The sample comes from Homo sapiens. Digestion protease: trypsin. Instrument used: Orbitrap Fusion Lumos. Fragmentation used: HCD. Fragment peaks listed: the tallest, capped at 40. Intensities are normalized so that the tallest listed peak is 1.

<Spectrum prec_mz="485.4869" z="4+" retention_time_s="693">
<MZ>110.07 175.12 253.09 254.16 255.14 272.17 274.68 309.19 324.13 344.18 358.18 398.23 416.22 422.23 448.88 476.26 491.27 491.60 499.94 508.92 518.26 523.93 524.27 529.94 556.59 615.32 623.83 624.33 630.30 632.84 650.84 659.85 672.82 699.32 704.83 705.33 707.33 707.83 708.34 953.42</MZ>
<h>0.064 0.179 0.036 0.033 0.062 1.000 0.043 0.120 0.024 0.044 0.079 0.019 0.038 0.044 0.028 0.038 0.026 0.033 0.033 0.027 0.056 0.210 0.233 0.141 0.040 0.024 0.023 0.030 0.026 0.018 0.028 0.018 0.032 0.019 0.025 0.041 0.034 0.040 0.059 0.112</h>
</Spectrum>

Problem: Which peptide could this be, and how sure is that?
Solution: (tmtpro)-SRS(ph)PNRFDAHDPR (confidence 95%)

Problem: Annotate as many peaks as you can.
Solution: y1+ (175.12) | y2+ (272.17) | b2++ (274.68) | b3++ (358.18) | b8++ (672.82) | b8+++ (448.88) | b9++ (708.34) | b11+++ (556.59) | y2-H2O+ (254.16) | y2-NH3+ (255.14) | b3-H3PO4++ (309.19) | b8-H3PO4++ (623.83) | internal HD (253.09) | internal DAH (324.13) | internal PNRFD (630.30) | immonium H (110.07) | b8-H3PO4++ M+1 (624.33)

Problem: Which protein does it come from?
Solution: Msx2-interacting protein (SPEN, Q96T58), residues 188 to 200.

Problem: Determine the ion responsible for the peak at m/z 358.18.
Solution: The signal at m/z 358.18 is annotated b3++: the first 3 residues (SRS), charge 2+.

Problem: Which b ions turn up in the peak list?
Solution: b2, b3, b8, b9 and b11.